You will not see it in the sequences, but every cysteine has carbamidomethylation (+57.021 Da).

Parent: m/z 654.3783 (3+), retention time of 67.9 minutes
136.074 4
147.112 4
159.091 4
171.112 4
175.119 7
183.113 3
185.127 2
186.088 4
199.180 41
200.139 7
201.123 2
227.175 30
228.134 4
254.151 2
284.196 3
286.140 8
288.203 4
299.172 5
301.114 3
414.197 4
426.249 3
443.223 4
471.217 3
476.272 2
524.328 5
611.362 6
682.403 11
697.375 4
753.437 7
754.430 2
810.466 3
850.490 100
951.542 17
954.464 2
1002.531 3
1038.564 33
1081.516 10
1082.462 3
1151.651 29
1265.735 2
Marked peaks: 175.119 (y1 +R); 288.203 (y2 +I); 524.328 (y4 +HV); 611.362 (y5 +S); 682.403 (y6 +A); 753.437 (y7 +A); 850.490 (y8 +P); 951.542 (y9 +T); 476.272 (y9²⁺); 1038.564 (y10 +S); 1151.651 (y11 +L); 227.175 (b2 +LL); 810.466 (b8); 254.151 (y4-NH3²⁺); 199.180 (a2); 171.112 (int IG); 183.113 (int LS-H2O); 186.088 (int GQ); 201.123 (int LS); 284.196 (int LIG); 286.140 (int DGI); 299.172 (int IGQ); 301.114 (int GQD); 414.197 (int IGQD)
Possible peptides:
1. LLIGQDGILSTPAASHVIR | firm
Modifications: none
Precursor mass error: +1.3 ppm
Explained intensity: 84%
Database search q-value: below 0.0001

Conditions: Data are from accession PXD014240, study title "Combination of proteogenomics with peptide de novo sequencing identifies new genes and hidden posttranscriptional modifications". The sample comes from Sordaria macrospora. Sample details: strain: R19027 (wild type); genotype: wild type; genome: PRJNA391581; material: mycelium; time: 7 days; medium: BMM liquid medium; method: trypsin digestion, pH 8. Protease: trypsin.